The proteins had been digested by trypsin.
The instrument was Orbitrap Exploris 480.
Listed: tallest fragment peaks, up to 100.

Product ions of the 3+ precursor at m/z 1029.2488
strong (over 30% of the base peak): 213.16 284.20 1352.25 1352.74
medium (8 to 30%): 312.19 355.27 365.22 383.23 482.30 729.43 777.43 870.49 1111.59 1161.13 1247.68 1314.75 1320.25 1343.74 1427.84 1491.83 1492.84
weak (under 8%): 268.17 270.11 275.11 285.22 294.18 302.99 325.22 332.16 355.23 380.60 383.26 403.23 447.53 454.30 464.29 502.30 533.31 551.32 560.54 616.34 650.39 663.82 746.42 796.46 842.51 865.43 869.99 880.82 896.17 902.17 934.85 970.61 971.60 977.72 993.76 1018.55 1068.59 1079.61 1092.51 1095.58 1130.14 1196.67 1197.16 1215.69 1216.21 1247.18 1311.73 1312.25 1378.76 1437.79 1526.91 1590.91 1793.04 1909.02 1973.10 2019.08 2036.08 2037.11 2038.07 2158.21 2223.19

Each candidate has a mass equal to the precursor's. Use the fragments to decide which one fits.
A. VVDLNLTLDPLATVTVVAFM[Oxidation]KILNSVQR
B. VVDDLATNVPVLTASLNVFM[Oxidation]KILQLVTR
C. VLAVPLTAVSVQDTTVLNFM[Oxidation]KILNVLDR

Result: C, VLAVPLTAVSVQDTTVLNFM[Oxidation]KILNVLDR. b and y ions matched to peaks: 0 for A, 1 for B and 21 for C.

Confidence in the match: 0.99
Assigned peaks:
m/z 284.20: b(3)
m/z 213.16: b(2)
m/z 1352.74: y(24)²⁺ 13C
m/z 1352.25: y(24)²⁺
m/z 383.23: int. PLTA
m/z 355.27: a(4)
m/z 1320.25: y(24)-CH4SO²⁺
m/z 729.43: y(6)
m/z 482.30: int. PLTAV
m/z 312.19: int. PLT
m/z 1492.84: y(12) 13C
m/z 1111.59: y(19)²⁺
m/z 1247.68: y(10)-NH3
m/z 1427.84: y(12)-CH4SO
m/z 1314.75: y(11)-CH4SO
m/z 1491.83: y(12)
m/z 365.22: y(6)²⁺
m/z 1343.74: y(24)-NH3²⁺
m/z 1161.13: y(20)²⁺
m/z 1378.76: y(11)
m/z 294.18: int. PLT-H2O
m/z 842.51: y(7)
m/z 616.34: y(5)
m/z 383.26: b(4)
m/z 1526.91: y(13)-CH4SO
m/z 2036.08: y(17)
m/z 1018.55: y(17)²⁺
m/z 2019.08: y(17)-NH3
m/z 268.17: int. AVP
m/z 403.23: y(3)
m/z 1247.18: y(22)²⁺
m/z 1590.91: y(13)
m/z 1196.67: y(21)²⁺
m/z 1079.61: y(19)-CH4SO²⁺
m/z 970.61: y(8)
m/z 746.42: y(12)²⁺
m/z 502.30: y(4)